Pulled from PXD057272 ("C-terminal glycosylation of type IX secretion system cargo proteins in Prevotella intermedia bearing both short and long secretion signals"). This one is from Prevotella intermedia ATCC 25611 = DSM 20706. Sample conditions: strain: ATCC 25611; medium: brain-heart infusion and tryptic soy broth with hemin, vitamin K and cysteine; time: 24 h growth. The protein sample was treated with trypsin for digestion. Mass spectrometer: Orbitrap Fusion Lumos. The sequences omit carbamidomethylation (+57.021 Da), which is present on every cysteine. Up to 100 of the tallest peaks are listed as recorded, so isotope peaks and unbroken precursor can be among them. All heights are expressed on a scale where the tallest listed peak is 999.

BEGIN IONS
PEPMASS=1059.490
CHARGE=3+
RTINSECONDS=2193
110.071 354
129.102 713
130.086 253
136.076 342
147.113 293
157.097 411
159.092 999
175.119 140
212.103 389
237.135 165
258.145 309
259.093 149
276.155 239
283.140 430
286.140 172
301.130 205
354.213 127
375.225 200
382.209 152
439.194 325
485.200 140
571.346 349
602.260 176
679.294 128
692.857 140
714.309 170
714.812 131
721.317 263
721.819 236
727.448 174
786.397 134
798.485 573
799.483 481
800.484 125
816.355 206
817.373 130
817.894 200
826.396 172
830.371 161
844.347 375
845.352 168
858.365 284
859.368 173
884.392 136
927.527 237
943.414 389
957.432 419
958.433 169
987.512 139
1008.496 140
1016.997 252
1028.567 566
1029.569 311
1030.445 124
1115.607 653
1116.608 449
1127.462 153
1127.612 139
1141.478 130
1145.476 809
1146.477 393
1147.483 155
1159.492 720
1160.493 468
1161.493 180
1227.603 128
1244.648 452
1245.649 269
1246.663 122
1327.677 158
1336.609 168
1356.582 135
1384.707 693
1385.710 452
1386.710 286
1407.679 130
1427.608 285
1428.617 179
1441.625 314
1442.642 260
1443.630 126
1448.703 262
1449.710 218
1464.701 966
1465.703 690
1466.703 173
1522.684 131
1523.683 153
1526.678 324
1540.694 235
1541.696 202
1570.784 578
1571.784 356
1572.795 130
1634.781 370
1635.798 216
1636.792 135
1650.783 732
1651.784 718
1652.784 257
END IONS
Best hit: GVEEEYHVSDPNAVWGM[Dioxidation]ESTEARPVVEK
Estimated confidence: fairly confident
Other contenders: none close
PTMs: dioxidation on M17; Share of listed intensity explained: 63%; Bond coverage: 21 of 27; Residues whose order the peaks leave open: G1-V2, E4-H7, P11-N12, P24-V25
Peaks accounted for: 110.071 is imm. H; 129.102 is a2; 130.086 is y1-NH3; 136.076 is imm. Y; 147.113 is y1; 157.097 is b2; 159.092 is imm. W; 212.103 is int. PN; 237.135 is int. HV; 258.145 is a3; 259.093 is int. EE; 276.155 is y2; 283.140 is int. PNA; 286.140 is b3; 301.130 is int. YH; 375.225 is y3; 382.209 is int. PNAV; 439.194 is int. HVSD; 571.346 is y5; 714.309 is b13++; 714.812 is b13++ M+1; 727.448 is y6; 798.485 is y7; 799.483 is y7 M+1; 800.484 is y7 M+2; 816.355 is a7; 817.373 is y14-NH3++; 844.347 is b7; 845.352 is b7 M+1; 927.527 is y8; 943.414 is b8; 1028.567 is y9; 1029.569 is y9 M+1; 1030.445 is b9; 1115.607 is y10; 1116.608 is y10 M+1; 1127.462 is b10-H2O; 1145.476 is b10; 1146.477 is b10 M+1; 1147.483 is b10 M+2; 1244.648 is y11; 1245.649 is y11 M+1; 1246.663 is y11 M+2; 1356.582 is b12; 1407.679 is y12; 1427.608 is b13; 1428.617 is b13 M+1; 1464.701 is y13; 1465.703 is y13 M+1; 1466.703 is y13 M+2; 1526.678 is b14; 1650.783 is y14; 1651.784 is y14 M+1; 1652.784 is y14 M+2